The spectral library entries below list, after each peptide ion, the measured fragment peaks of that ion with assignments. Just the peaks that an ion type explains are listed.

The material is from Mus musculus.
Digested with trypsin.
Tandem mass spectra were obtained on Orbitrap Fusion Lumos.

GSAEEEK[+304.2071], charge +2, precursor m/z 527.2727
216.097,493 b3; 305.214,362 whole tag; 451.319,1000 y1;
562.350,260 y2-H2O; 580.361,501 y2; 709.403,191 y3
Match confidence: 95%